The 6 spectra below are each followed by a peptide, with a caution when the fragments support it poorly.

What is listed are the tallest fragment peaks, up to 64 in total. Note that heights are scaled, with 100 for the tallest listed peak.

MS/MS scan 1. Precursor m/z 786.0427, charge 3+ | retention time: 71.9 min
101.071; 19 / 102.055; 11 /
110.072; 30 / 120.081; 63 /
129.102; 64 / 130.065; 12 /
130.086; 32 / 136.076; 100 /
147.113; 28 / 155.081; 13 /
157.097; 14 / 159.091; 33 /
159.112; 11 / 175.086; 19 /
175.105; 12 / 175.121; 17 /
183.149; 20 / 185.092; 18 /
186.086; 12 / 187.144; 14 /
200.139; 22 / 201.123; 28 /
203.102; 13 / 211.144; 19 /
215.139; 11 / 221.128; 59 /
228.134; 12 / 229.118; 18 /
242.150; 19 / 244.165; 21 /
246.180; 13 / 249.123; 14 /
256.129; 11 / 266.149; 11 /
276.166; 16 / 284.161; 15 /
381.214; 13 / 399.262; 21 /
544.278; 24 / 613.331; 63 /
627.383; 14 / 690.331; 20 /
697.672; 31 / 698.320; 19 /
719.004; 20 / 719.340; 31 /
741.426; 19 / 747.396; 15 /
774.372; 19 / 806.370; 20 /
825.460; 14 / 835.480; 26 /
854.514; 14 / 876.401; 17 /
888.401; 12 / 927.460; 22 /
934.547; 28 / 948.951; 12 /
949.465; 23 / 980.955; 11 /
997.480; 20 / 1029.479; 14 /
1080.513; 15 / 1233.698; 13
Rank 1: no confident match

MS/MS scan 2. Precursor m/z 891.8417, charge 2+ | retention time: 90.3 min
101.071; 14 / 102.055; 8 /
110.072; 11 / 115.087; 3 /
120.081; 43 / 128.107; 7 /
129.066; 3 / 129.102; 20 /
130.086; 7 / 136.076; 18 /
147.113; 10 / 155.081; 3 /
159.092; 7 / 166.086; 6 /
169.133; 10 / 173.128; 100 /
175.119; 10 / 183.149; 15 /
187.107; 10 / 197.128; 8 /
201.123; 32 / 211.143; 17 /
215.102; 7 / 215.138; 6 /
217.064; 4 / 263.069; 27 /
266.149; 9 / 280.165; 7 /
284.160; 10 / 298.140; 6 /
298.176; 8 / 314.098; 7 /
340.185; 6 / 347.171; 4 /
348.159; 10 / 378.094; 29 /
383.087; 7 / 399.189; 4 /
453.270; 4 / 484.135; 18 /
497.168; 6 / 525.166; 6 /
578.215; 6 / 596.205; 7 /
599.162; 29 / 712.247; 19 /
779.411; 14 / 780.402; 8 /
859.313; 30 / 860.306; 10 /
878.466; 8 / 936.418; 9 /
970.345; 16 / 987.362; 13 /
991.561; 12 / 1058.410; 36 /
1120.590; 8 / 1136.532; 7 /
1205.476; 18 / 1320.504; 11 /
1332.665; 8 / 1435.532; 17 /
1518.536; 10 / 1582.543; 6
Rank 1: unidentified

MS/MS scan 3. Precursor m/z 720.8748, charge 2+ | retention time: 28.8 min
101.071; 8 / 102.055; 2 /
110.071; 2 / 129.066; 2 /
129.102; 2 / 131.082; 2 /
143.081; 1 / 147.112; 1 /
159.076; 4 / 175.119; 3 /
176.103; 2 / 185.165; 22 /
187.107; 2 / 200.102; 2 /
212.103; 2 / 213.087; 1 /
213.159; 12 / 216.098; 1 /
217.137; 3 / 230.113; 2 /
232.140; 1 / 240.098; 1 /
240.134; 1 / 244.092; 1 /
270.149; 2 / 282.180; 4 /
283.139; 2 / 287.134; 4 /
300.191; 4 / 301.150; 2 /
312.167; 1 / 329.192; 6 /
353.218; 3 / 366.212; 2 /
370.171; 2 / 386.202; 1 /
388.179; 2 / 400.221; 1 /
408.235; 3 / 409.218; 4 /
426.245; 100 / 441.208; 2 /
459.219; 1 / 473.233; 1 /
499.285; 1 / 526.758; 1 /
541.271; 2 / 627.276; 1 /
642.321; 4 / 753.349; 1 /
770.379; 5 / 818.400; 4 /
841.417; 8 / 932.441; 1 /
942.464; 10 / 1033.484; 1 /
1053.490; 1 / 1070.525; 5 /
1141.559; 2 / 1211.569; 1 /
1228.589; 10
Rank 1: LGSQLTVVMSDYK 60%; anything else 40%
Peak assignments: 101.071 Q immonium, 129.102 y1-H2O, 147.112 y1, 240.134 b3-H2O, 386.202 b4, 499.285 b5, 841.417 y7, 942.464 y8

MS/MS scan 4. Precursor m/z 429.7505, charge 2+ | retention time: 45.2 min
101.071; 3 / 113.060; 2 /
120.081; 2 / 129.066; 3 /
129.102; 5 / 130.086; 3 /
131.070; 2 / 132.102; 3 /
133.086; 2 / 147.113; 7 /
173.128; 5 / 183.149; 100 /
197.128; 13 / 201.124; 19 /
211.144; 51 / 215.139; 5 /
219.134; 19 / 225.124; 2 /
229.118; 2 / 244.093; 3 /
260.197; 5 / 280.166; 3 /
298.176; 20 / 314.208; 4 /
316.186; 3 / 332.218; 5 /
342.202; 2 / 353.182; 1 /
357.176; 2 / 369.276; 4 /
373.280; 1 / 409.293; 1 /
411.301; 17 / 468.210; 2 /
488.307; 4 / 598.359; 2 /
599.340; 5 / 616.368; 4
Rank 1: no reliable match

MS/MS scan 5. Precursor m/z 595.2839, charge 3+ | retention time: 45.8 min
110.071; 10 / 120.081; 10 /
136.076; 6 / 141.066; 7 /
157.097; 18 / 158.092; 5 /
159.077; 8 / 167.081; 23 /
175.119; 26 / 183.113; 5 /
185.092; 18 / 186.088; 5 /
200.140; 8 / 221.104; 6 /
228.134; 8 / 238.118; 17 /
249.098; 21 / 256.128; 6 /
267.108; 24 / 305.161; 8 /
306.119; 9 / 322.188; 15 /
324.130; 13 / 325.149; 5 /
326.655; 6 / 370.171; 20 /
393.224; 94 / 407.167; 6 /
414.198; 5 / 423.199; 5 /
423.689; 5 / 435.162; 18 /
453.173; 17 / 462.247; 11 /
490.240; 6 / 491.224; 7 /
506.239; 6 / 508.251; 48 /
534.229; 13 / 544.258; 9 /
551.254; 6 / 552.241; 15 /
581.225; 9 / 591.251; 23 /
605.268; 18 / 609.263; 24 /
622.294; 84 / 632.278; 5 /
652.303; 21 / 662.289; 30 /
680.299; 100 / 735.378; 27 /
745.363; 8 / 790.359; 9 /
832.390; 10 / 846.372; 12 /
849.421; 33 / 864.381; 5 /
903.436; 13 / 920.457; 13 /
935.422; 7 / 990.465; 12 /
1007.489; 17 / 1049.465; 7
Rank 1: no reliable match

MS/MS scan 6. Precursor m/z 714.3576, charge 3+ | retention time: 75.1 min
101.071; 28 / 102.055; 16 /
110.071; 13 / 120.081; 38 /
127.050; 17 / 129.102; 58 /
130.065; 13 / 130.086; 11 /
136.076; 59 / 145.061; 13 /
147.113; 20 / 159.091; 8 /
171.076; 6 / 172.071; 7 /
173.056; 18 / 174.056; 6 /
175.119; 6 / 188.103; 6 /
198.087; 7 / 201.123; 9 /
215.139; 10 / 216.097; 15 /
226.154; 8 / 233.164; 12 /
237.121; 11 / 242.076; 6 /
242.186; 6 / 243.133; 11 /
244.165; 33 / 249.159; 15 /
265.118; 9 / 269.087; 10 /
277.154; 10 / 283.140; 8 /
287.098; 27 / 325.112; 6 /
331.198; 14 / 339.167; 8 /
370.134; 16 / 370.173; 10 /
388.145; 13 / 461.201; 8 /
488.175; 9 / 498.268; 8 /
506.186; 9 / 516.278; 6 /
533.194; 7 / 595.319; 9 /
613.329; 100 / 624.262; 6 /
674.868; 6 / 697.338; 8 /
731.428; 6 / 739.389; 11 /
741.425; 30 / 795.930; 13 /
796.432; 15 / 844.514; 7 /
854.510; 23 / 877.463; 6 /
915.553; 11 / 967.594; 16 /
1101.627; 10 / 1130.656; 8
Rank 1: no peptide assigned

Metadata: The sample was taken from Drosophila melanogaster. Enzymatic digestion was performed using trypsin. Instrument: Q Exactive; fragmentation: HCD.